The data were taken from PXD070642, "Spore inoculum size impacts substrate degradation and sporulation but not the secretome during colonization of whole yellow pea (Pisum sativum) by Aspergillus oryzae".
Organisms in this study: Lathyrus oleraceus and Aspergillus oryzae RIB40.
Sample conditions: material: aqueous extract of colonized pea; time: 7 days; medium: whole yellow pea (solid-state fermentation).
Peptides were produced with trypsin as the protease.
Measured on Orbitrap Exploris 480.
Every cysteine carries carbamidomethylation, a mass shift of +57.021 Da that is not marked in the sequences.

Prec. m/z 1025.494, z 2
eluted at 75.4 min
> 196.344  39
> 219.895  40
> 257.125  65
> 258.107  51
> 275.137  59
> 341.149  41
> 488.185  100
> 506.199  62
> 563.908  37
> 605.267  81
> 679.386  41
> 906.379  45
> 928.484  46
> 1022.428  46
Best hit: ETQM[+15.9949]VPIIGVDNSDLFQQ 0.60; none of these 0.40
Neutral mass: 2048.973 Da
Peak identities: {"y2-18": 257.125, "y2-17": 258.107, "y2": 275.137, "b3-18": 341.149, "b4-18": 488.185, "b4": 506.199, "b5": 605.267, "b8": 928.484}